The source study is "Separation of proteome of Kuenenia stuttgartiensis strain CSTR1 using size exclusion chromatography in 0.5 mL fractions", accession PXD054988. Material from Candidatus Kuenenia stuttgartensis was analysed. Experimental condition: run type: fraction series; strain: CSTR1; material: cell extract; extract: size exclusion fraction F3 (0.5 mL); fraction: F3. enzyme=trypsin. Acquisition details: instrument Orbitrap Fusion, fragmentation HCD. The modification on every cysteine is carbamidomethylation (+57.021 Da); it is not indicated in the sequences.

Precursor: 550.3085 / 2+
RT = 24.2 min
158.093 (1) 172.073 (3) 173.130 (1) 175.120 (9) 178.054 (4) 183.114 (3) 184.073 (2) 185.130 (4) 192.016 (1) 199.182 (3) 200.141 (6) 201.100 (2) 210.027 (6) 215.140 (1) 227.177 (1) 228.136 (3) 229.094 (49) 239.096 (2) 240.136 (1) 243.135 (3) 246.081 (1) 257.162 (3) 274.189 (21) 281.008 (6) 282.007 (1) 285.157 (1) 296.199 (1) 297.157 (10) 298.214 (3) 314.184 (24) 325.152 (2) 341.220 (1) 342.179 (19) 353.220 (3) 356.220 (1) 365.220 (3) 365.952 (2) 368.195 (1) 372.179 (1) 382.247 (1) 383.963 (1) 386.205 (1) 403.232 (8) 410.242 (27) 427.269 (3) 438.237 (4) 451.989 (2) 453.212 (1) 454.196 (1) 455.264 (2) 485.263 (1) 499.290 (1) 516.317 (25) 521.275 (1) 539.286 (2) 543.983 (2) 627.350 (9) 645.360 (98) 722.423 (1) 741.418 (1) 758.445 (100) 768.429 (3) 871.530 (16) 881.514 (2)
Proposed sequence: GGNLIELEVR, high, 99%
Modified residues: none; Calculated mass: 1098.6033 Da; Precursor error: -0.8 ppm; Explained intensity: 81%; Cleavages seen: 7 of 9; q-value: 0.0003; From protein: Putative ABC-type transport system (ATPase component) (KsCSTR_20420, Q1Q2T1); Protein positions: 224-233; Stretches of unproven order: G1-N3
Marked peaks:
158.093 (1) [y1-17] 172.073 (3) [int. GN] 173.130 (1) [unassigned] 175.120 (9) [y1] 178.054 (4) [unassigned] 183.114 (3) [unassigned] 184.073 (2) [unassigned] 185.130 (4) [unassigned] 192.016 (1) [unassigned] 199.182 (3) [int. LI-28] 200.141 (6) [int. NL-28] 201.100 (2) [a3] 210.027 (6) [unassigned] 215.140 (1) [int. IE-28] 227.177 (1) [int. LI] 228.136 (3) [int. NL] 229.094 (49) [b3] 239.096 (2) [unassigned] 240.136 (1) [unassigned] 243.135 (3) [int. IE] 246.081 (1) [unassigned] 257.162 (3) [y2-17] 274.189 (21) [y2] 281.008 (6) [unassigned] 282.007 (1) [unassigned] 285.157 (1) [int. GNL] 296.199 (1) [unassigned] 297.157 (10) [unassigned] 298.214 (3) [unassigned] 314.184 (24) [a4] 325.152 (2) [b4-17] 341.220 (1) [int. NLI] 342.179 (19) [b4] 353.220 (3) [unassigned] 356.220 (1) [int. LIE] 365.220 (3) [unassigned] 365.952 (2) [unassigned] 368.195 (1) [unassigned] 372.179 (1) [int. ELE] 382.247 (1) [unassigned] 383.963 (1) [unassigned] 386.205 (1) [y3-17] 403.232 (8) [y3] 410.242 (27) [unassigned] 427.269 (3) [a5] 438.237 (4) [b5-17] 451.989 (2) [unassigned] 453.212 (1) [unassigned] 454.196 (1) [unassigned] 455.264 (2) [b5] 485.263 (1) [int. IELE] 499.290 (1) [y4-17] 516.317 (25) [y4] 521.275 (1) [unassigned] 539.286 (2) [unassigned] 543.983 (2) [unassigned] 627.350 (9) [y5-18] 645.360 (98) [y5] 722.423 (1) [unassigned] 741.418 (1) [y6-17] 758.445 (100) [y6] 768.429 (3) [unassigned] 871.530 (16) [y7] 881.514 (2) [unassigned]